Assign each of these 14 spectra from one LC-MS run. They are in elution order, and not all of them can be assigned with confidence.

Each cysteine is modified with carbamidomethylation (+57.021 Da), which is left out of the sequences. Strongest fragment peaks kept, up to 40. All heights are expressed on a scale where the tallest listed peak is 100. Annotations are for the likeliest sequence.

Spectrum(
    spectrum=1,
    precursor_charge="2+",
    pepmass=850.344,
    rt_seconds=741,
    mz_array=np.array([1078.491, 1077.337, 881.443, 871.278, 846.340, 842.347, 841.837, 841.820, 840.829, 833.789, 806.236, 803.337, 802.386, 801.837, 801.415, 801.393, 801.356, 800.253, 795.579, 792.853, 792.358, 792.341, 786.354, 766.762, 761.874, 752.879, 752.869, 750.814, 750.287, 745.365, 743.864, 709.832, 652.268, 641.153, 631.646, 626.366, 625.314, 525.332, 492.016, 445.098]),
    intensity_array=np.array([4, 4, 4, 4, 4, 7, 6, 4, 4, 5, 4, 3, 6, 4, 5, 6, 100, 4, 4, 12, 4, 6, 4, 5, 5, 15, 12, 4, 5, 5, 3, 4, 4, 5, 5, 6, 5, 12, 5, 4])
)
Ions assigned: y(4) = 525.332 | y(5) = 626.366 | y(12)^2+ = 750.287 | precursor-H3PO4^2+ = 801.356 | precursor-NH3^2+ = 841.837
Hits:
* LSGEHS(+79.97)ESS(+79.97)TPRPR [10%]
* LSGEHS(+79.97)ESST(+79.97)PRPR [10%]
* LSGEHSES(+79.97)S(+79.97)TPRPR [10%]
* LSGEHSES(+79.97)ST(+79.97)PRPR [10%]

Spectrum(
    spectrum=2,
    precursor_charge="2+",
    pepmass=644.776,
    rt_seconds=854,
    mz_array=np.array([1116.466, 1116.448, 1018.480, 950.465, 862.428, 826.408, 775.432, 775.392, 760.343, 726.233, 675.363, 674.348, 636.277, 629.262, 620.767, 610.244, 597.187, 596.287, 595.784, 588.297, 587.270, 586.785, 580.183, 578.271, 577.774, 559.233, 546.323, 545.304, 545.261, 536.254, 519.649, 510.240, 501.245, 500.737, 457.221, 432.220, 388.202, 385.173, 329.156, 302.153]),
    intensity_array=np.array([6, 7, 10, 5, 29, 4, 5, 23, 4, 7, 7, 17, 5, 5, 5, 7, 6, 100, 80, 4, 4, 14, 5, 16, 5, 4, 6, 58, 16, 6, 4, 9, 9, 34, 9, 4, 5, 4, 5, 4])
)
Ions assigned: y(5) = 545.304 | y(6) = 674.348 | y(7) = 775.392 | y(7)^2+ = 388.202 | y(8) = 862.428 | y(10) = 1116.466 | y(10)-H3PO4 = 1018.480 | y(11)-H3PO4^2+ = 545.261 | b(6)-H2O = 597.187 | b(7)-H2O = 726.233 | precursor-H3PO4^2+ = 595.784 | precursor-H3PO4^2+ isotope = 596.287
Hits:
* TAS(+79.97)SSTEPSVSR [60%]
* TASS(+79.97)STEPSVSR [40%]
Protein: Oxysterol-binding protein-related protein 6 (OSBPL6, Q9BZF3)

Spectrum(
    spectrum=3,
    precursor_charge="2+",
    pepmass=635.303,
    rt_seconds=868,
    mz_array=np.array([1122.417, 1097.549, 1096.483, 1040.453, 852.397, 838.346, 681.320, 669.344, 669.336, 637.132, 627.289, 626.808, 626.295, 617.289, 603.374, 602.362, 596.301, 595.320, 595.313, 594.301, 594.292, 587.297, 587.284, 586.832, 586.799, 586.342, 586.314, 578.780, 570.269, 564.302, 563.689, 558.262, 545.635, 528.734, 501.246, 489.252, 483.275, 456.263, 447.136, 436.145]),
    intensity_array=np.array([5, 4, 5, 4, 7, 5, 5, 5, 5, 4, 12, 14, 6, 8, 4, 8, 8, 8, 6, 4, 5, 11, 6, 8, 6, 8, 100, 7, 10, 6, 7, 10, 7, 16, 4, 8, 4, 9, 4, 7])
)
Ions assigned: y(6) = 602.362 | b(4) = 501.246 | b(7) = 838.346 | y(8)-H2O = 852.397 | b(5)-H3PO4 = 570.269 | b(6)-H3PO4 = 669.336 | precursor-H3PO4^2+ = 586.314 | precursor-H2O^2+ = 626.295
Hits:
* NERTS(+79.97)VAGTVR [85%]
* NERT(+79.97)SVAGTVR [5%]
Modified residues: phosphorylation on S5; Backbone bonds with an ion: 3 of 10; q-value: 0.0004; Protein: NAD-dependent protein deacetylase sirtuin-1 (SIRT1, Q96EB6); Stretches of unproven order: N1-T4, V6-A7, G8-R11

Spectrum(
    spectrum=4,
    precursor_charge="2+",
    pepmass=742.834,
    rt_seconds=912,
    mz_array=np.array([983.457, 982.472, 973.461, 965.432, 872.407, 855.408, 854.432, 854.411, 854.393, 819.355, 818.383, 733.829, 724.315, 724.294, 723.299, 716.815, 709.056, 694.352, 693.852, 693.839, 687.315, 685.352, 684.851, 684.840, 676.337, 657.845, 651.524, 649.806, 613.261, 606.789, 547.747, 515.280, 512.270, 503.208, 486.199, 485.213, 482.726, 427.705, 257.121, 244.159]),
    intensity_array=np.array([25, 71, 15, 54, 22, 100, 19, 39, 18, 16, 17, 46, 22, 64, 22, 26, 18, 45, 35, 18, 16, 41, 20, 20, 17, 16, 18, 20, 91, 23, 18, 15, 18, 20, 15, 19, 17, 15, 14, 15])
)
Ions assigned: y(5) = 613.261 | y(7) = 854.393 | y(7)^2+ = 427.705 | y(8) = 982.472 | y(11)^2+ = 649.806 | b(5) = 503.208 | b(8) = 872.407 | b(9) = 973.461 | y(5)-H3PO4 = 515.280 | y(6)-H2O = 723.299 | y(6)-NH3 = 724.294 | y(8)-NH3 = 965.432 | y(8)-H2O^2+ = 482.726 | precursor-H3PO4^2+ = 693.852 | precursor-H2O^2+ = 733.829 | precursor-H3PO4^2+ isotope = 694.352
Hits:
* EGSTQQLQTTS(+79.97)PK [85%]
* EGSTQQLQTT(+79.97)SPK [5%]
Modified residues: phosphorylation on S11; Backbone bonds with an ion: 5 of 12; Protein: RNA-binding protein 26 (RBM26, Q5T8P6); Stretches of unproven order: E1-G2, S3-Q5, L7-Q8, T10-K13

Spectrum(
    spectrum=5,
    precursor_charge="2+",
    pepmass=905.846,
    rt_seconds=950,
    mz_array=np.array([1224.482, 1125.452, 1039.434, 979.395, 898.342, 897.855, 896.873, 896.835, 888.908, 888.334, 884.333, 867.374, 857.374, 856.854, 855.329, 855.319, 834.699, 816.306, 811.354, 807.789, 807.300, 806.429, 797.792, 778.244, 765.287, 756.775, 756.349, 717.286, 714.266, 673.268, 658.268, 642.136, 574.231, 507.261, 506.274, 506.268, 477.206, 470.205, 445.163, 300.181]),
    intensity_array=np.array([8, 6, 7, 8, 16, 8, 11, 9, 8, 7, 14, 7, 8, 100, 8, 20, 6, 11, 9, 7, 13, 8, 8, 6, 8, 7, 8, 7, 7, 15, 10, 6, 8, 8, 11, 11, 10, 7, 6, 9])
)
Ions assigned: y(4) = 506.274 | y(5) = 673.268 | y(14)^2+ = 855.319 | y(10)-H3PO4 = 1125.452 | y(13)-H2O^2+ = 797.792 | precursor-H3PO4^2+ = 856.854 | precursor-H2O^2+ = 896.835 | internal PTCQS = 574.231
Hits:
* TPTCQSSTDCS(+79.97)PYAR [85%]
Modified residues: phosphorylation on S11; Backbone bonds with an ion: 3 of 14; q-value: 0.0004; Protein: Kinesin-like protein KIF20A (KIF20A, O95235); Stretches of unproven order: P2-C10, P12-R15

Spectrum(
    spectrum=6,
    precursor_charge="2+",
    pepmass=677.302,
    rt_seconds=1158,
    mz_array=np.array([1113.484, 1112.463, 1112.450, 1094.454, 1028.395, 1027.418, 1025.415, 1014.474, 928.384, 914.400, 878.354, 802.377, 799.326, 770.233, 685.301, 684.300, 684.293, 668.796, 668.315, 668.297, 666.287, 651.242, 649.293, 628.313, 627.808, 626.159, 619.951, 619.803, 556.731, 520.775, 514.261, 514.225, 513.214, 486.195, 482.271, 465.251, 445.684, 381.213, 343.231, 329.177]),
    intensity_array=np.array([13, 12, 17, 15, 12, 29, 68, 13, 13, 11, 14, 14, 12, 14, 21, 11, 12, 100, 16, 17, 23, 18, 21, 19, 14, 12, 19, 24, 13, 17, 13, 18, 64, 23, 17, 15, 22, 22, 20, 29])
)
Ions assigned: y(3) = 343.231 | y(6) = 684.293 | y(7) = 799.326 | y(8) = 928.384 | y(9) = 1025.415 | y(9)^2+ = 513.214 | y(10) = 1112.450 | y(10)^2+ = 556.731 | b(3) = 329.177 | y(6)-H2O = 666.287 | y(10)-H3PO4 = 1014.474 | y(10)-H2O = 1094.454 | precursor-H3PO4^2+ = 628.313 | precursor-H2O^2+ = 668.297 | precursor-NH3^2+ = 668.796
Hits:
* QLSPEDSSS(+79.97)PVK [75%]
* QLSPEDSS(+79.97)SPVK [10%]
* QLSPEDS(+79.97)SSPVK [10%]
Protein: Structure-specific endonuclease subunit EME1 (EME1, Q96AY2)

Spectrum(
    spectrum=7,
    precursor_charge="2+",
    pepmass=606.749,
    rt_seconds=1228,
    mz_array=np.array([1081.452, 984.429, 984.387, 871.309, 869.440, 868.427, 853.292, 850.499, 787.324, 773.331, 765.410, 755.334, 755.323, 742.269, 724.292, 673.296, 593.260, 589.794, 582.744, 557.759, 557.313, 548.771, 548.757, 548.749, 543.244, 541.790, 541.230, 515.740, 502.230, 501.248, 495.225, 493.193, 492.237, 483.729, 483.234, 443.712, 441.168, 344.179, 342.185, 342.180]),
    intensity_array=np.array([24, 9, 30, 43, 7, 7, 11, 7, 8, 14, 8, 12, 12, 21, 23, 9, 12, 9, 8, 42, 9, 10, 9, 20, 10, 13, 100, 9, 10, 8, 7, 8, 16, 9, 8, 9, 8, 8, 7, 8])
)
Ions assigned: y(6) = 742.269 | y(7) = 871.309 | y(8) = 984.387 | y(9) = 1081.452 | y(9)^2+ = 541.230 | b(3) = 342.185 | b(6) = 673.296 | y(7)-H3PO4 = 773.331 | y(7)-H2O = 853.292 | y(8)-H3PO4^2+ = 443.712 | y(9)-H3PO4^2+ = 492.237 | precursor-H3PO4^2+ = 557.759
Hits:
* MPIEDSS(+79.97)PEK [90%]
* MPIEDS(+79.97)SPEK [10%]
Modified residues: phosphorylation on S7; Backbone bonds with an ion: 5 of 9; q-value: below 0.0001; Protein: Nuclear receptor corepressor 1 (NCOR1, O75376); Stretches of unproven order: D5-S6, S7-K10

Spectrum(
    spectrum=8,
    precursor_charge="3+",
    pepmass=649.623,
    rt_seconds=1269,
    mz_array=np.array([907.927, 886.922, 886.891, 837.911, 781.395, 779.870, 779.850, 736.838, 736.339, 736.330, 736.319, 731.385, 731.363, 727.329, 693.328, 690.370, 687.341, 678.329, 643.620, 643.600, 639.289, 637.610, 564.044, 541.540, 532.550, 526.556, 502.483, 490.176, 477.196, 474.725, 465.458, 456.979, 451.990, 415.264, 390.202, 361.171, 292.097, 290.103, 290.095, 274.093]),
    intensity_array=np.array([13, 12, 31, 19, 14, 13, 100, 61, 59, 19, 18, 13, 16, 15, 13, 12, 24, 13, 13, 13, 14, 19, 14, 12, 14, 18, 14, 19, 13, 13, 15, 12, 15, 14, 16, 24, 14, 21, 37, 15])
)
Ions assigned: y(12)^2+ = 639.289 | y(14)^2+ = 736.330 | y(15)^2+ = 779.850 | y(17)^2+ = 886.891 | b(3) = 290.095 | y(14)-H3PO4^2+ = 687.341 | y(14)-H2O^2+ = 727.329 | y(17)-H3PO4^2+ = 837.911 | precursor-H2O^3+ = 643.620
Hits:
* SSDVSPPLGQHETGGS(+79.97)PSK [60%]
* SSDVSPPLGQHETGGSPS(+79.97)K [15%]
* SSDVSPPLGQHET(+79.97)GGSPSK [15%]
Protein: Serine/threonine-protein kinase Nek1 (NEK1, Q96PY6)

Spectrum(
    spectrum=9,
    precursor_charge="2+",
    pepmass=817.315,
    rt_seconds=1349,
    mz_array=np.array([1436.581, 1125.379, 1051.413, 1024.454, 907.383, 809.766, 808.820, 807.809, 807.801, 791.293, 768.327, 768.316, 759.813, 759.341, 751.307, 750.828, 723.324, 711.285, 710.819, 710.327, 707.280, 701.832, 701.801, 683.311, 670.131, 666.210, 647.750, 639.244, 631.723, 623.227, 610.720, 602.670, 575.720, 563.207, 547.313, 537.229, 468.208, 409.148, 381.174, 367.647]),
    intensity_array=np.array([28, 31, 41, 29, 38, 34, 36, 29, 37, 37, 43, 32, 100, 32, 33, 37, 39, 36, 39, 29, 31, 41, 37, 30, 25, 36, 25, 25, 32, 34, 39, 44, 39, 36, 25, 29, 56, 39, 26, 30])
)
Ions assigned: y(9) = 1051.413 | y(12)-H3PO4^2+ = 647.750 | precursor-H3PO4^2+ = 768.327
Hits:
* QLSS(+79.97)SSSYS(+79.97)GDISR [5%]
* QLSSS(+79.97)SSY(+79.97)SGDISR [5%]
* QLS(+79.97)SSSSYS(+79.97)GDISR [5%]
* QLSSS(+79.97)SSYS(+79.97)GDISR [5%]

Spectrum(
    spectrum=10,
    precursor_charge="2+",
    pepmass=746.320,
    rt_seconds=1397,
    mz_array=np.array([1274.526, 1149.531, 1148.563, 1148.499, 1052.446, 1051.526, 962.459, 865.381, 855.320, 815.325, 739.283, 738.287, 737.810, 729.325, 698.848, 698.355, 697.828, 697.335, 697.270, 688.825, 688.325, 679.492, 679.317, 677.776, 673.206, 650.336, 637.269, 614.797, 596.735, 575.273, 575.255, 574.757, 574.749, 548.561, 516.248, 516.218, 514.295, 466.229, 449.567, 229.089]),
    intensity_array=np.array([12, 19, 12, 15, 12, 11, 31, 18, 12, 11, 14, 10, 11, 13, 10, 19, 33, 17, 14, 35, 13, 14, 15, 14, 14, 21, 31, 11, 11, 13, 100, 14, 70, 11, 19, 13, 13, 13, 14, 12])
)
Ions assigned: y(6) = 650.336 | y(9) = 962.459 | y(12)^2+ = 637.269 | y(10)-H3PO4^2+ = 516.248 | b(12)-H3PO4 = 1148.499 | precursor-H3PO4^2+ = 697.335 | precursor-NH3^2+ = 737.810
Hits:
* FAGSS(+79.97)PSQSSMVAR [80%]
* FAGS(+79.97)SPSQSSMVAR [5%]
Protein: Interleukin-1 receptor-associated kinase 1 (IRAK1, P51617)

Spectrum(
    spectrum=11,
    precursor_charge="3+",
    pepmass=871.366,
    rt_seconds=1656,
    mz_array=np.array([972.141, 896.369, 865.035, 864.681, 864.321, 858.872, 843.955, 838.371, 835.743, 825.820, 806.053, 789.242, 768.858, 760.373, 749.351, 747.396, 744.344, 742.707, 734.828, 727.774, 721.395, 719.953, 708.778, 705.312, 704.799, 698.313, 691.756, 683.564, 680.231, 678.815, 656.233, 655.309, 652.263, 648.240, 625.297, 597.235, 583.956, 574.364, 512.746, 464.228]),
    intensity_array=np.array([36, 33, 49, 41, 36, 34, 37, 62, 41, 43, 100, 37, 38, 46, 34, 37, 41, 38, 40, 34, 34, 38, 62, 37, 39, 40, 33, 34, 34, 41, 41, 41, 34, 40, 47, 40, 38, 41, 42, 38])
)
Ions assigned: y(5) = 597.235 | y(8) = 896.369 | y(12)^2+ = 708.778 | b(6) = 655.309 | b(15)^2+ = 858.872
Hits:
* SHISETPLDSES(+79.97)PQQAEVS(+79.97)PDAK [35%]
* SHISETPLDS(+79.97)ESPQQAEVS(+79.97)PDAK [20%]

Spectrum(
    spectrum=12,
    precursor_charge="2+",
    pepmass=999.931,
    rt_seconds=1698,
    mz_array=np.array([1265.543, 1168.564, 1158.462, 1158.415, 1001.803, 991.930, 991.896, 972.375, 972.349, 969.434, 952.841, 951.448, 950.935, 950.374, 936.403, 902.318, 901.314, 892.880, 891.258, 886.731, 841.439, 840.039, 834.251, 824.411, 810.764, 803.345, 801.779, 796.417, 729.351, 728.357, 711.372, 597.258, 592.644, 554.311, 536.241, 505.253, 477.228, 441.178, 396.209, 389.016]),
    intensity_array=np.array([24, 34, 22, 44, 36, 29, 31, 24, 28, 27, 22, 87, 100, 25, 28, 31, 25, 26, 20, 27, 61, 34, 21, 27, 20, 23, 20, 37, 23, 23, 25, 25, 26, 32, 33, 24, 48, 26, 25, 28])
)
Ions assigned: y(5) = 477.228 | y(8) = 901.314 | y(9) = 972.349 | y(11) = 1158.415 | b(8) = 728.357 | b(9) = 841.439 | b(13) = 1265.543 | b(9)-NH3 = 824.411 | precursor-H3PO4^2+ = 950.935
Hits:
* GALSENGVIGEAS(+79.97)PCGSEGK [85%]
Modified residues: phosphorylation on S13; Backbone bonds with an ion: 6 of 19; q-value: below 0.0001; Protein: Chromatin remodeling regulator CECR2 (CECR2, Q9BXF3); Stretches of unproven order: G1-V8, G10-E11, P14-C15, G16-K20

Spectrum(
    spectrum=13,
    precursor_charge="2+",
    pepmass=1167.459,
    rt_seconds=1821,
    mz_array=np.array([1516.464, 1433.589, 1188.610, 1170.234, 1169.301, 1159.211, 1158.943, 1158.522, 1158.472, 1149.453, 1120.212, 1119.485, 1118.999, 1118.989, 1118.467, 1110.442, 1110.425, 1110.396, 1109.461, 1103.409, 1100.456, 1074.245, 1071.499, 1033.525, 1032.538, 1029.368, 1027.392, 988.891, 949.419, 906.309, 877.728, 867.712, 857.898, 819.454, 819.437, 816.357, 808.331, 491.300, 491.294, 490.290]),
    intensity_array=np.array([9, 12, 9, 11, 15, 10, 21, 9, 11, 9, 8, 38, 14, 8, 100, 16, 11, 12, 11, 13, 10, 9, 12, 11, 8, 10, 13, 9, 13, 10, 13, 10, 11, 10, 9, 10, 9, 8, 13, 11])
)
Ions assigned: none made
Hits: no peptide assigned

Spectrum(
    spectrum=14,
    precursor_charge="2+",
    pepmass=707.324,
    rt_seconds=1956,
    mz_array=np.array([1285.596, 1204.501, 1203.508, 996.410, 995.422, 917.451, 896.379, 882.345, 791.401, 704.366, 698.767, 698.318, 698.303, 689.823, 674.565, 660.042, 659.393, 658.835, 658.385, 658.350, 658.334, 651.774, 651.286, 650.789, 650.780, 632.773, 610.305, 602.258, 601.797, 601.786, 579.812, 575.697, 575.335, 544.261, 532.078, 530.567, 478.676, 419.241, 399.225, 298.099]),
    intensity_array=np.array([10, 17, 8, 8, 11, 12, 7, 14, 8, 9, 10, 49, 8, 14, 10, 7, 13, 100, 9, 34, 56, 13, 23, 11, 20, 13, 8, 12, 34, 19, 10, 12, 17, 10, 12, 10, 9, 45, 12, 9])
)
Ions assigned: y(3) = 419.241 | y(5) = 575.335 | y(6) = 704.366 | y(7) = 791.401 | y(11) = 1203.508 | y(11)^2+ = 602.258 | y(12)^2+ = 650.780 | b(4) = 399.225 | b(10) = 995.422 | y(9)-H3PO4 = 917.451 | y(12)-H3PO4^2+ = 601.797 | precursor-H3PO4^2+ = 658.334 | precursor-H2O^2+ = 698.318 | y(12)^2+ isotope = 651.286
Hits:
* LPSTS(+79.97)GSEGVPFR [90%]
* LPSTSGS(+79.97)EGVPFR [5%]
Modified residues: phosphorylation on S5; Backbone bonds with an ion: 7 of 12; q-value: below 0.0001; Protein: Ephrin type-A receptor 2 (EPHA2, P29317); Stretches of unproven order: S3-T4, S5-G6, G9-V10, P11-R13

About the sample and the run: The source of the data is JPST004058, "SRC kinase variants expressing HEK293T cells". The sample analysed here came from Homo sapiens. Experimental condition: strain: HEK293T; material: cell lysate; extract: TiO2 phosphopeptide enrichment; genotype: GFP only (control). Proteins were subjected to digestion with trypsin.